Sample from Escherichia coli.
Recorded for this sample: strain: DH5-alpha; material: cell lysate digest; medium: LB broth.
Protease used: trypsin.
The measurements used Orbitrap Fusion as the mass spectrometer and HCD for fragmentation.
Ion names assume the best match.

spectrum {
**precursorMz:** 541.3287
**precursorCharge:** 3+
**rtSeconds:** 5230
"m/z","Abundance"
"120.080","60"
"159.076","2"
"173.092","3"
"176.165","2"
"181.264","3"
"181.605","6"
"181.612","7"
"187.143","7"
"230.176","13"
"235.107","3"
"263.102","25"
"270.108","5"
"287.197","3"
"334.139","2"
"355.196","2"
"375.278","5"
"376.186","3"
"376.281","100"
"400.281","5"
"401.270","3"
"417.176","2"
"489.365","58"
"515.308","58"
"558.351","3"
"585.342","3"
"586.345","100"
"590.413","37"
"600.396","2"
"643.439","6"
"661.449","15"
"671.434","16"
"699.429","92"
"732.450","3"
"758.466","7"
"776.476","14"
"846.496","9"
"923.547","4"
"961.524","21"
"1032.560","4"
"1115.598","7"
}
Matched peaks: 120.080: imm. F; 173.092: int. AT; 287.197: b(1); 376.281: y(1); 400.281: b(2); 489.365: y(2); 515.308: b(3); 558.351: a(4); 586.345: b(4); 590.413: y(3); 643.439: y(4)-H2O; 661.449: y(4); 671.434: a(5); 699.429: b(5); 758.466: y(5)-H2O; 776.476: y(5); 846.496: b(6); 923.547: y(6); 961.524: b(7); 1032.560: b(8); 1115.598: b(9)-H2O
Possible peptides:
#1 [+229.1629]-GLDALFDATIK[+229.1629]	99%
PTMs: a TMT 6/10/11-plex tag on the N-terminus and a TMT 6/10/11-plex tag on K11; Elemental formula: C69[13C]8H126N14[15N]2O21; Calculated mass: 1620.9493 Da; Precursor error: +9.2 ppm; Intensity explained: 86%; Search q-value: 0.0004; Protein's organism: Escherichia coli; Cleavage: one end was not made by the enzyme